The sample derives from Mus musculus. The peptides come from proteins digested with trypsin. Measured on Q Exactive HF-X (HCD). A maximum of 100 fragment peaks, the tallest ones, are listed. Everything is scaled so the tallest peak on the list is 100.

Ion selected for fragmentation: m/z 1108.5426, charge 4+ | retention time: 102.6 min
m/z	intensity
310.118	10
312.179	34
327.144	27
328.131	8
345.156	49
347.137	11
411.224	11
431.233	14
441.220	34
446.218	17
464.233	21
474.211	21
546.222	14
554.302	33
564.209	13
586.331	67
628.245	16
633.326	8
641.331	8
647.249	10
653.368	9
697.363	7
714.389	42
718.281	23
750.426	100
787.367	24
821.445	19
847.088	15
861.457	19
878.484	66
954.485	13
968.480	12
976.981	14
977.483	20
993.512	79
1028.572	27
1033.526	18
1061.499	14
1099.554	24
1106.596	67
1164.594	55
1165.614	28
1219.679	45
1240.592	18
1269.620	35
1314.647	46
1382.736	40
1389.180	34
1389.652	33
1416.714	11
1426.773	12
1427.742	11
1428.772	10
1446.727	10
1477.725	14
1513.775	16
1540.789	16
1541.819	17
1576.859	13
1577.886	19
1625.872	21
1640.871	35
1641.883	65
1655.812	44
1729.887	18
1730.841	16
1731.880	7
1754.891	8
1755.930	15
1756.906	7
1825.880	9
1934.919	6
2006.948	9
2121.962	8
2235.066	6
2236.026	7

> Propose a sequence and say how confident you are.
WGTFPLGRLPGQTEDPAELMLDNYDTMYLLDQPVIEHR
Probability: 99%

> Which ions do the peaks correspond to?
[(312.179, "y2"), (327.144, "b3-H2O"), (345.156, "b3"), (411.224, "int. PAEL"), (431.233, "y7-NH3++"), (441.220, "y3"), (474.211, "b4-H2O"), (554.302, "y4"), (653.368, "y5"), (697.363, "b13-H2O++"), (750.426, "y6"), (861.457, "y7-NH3"), (878.484, "y7"), (968.480, "b18-NH3++"), (976.981, "b18++"), (977.483, "b18++ isotope"), (993.512, "y8"), (1028.572, "b9"), (1033.526, "b19++"), (1061.499, "y17++"), (1106.596, "y9"), (1165.614, "b11-NH3"), (1219.679, "y10"), (1382.736, "y11"), (1477.725, "parent+++"), (1513.775, "y12"), (1540.789, "b14"), (1655.812, "b15"), (1729.887, "y14"), (1934.919, "b18-H2O"), (2006.948, "y16"), (2121.962, "y17"), (2235.066, "y18")]

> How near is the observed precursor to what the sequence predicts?
The mass error is +1.4 ppm, as the calculated m/z is 1108.5411.

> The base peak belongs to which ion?
The ion y6 gives the peak at m/z 750.426; it corresponds to the last 6 residues (PVIEHR), charge 1+.

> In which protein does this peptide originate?
Ribosomal biogenesis protein LAS1L (Las1l, A2BE28), residues 688 to 725.

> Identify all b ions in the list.
b3, b9, b14, b15, b18 and b19.